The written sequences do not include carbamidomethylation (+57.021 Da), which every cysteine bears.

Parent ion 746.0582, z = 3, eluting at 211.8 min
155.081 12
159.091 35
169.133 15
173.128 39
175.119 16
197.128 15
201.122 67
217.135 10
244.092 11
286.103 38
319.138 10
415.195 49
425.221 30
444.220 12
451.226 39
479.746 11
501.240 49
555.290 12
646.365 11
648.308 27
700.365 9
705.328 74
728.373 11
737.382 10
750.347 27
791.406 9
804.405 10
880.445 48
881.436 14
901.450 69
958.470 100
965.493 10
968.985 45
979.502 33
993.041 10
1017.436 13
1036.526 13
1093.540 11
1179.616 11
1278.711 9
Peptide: TVVPPMVGGPPFVGPVGFGPGDR 99%
PTMs: none | Molecular formula: C104H158N26O27S | Calculated monoisotopic mass: 2235.1510 Da | Precursor mass error: +0.8 ppm | Matched intensity: 64% | Bond coverage: 12 of 22 | Protein's organism: Homo sapiens | Neutral mass: 2235.153 Da
Annotation:
155.081 12 int. GP
159.091 35 none
169.133 15 int. VP-CO
173.128 39 a(2)
175.119 16 y(1)
197.128 15 int. VP
201.122 67 b(2)
217.135 10 none
244.092 11 none
286.103 38 none
319.138 10 none
415.195 49 none
425.221 30 int. VPPM
444.220 12 y(4)
451.226 39 y(9)++
479.746 11 y(10)++
501.240 49 y(5)
555.290 12 int. PVGFGP
646.365 11 none
648.308 27 y(6)
700.365 9 none
705.328 74 y(7)
728.373 11 y(15)++
737.382 10 none
750.347 27 none
791.406 9 none
804.405 10 y(8)
880.445 48 none
881.436 14 none
901.450 69 y(9)
958.470 100 y(10)
965.493 10 none
968.985 45 y(20)++
979.502 33 none
993.041 10 none
1017.436 13 none
1036.526 13 none
1093.540 11 none
1179.616 11 b(12)
1278.711 9 none

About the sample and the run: Organism of origin: Homo sapiens. These are HCD spectra.